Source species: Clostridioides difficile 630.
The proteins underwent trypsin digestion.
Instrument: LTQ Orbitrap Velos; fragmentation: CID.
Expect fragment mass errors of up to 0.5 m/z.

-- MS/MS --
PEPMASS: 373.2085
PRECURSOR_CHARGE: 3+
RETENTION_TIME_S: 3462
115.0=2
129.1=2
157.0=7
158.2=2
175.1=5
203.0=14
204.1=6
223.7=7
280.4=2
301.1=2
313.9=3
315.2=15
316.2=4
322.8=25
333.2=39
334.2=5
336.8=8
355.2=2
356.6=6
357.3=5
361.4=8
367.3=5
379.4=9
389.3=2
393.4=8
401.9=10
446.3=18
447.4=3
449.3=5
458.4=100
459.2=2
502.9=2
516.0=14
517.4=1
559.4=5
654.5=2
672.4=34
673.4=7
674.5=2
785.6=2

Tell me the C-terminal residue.
Lysine, symbol K.

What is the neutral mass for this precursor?
From (m/z − 1.00728) × 3 we get 1116.604 Da.

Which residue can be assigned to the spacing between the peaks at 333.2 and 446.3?
Spacing 113.1 -> leucine or isoleucine (L/I), residue mass 113.1.

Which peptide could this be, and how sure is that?
SDIKDIIEGK, near certain

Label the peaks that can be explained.
175.1 (a2), 203.0 (b2), 223.7 (y4(2+)), 315.2 (y3-H2O), 333.2 (y3), 336.8 (b6(2+)), 401.9 (y7(2+)), 446.3 (y4), 447.4 (y4 isotope), 458.4 (y8(2+)), 516.0 (y9(2+)), 672.4 (b6), 673.4 (b6 isotope), 785.6 (b7)

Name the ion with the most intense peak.
m/z 458.4 corresponds to y8(2+), i.e. the last 8 residues (IKDIIEGK), charge 2+.